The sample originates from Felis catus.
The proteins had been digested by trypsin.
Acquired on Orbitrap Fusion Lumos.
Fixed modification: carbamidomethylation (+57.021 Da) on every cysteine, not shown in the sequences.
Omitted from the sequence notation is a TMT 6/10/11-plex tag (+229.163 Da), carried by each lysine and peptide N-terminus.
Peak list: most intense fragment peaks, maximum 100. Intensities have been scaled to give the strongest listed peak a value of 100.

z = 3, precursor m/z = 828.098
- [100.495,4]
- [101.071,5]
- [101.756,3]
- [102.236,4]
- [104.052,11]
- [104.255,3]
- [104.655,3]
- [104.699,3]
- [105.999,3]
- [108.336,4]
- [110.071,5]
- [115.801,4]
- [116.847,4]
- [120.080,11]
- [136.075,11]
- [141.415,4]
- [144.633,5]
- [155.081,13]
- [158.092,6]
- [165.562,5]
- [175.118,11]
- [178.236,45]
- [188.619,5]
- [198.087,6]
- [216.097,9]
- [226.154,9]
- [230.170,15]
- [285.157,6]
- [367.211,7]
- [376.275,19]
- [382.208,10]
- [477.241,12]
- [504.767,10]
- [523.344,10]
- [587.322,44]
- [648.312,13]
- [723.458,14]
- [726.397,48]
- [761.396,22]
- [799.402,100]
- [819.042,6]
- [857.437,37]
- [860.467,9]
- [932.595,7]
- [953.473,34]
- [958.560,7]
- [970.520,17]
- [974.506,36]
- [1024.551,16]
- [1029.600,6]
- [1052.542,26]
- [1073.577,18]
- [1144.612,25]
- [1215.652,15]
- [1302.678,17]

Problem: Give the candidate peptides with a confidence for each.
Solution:
1. LEDPDPGVQSAAVNVICELAR	0.99

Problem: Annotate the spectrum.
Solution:
  101.071 imm. Q
  155.081 int. PG
  158.092 y1-NH3
  175.118 y1
  198.087 int. QS-H2O
  216.097 int. QS
  230.170 tag ion
  285.157 int. GVQ
  382.208 int. PGVQ
  587.322 b3
  648.312 y5
  761.396 y6
  799.402 b5
  860.467 y7
  953.473 b7
  974.506 y8
  1024.551 a8
  1052.542 b8
  1073.577 y9
  1144.612 y10
  1215.652 y11
  1302.678 y12

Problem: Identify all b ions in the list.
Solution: b3, b5, b7 and b8.

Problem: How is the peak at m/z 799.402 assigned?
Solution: The signal at m/z 799.402 corresponds to b5, namely the first 5 residues (LEDPD), charge 1+.

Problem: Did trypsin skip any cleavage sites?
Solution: None.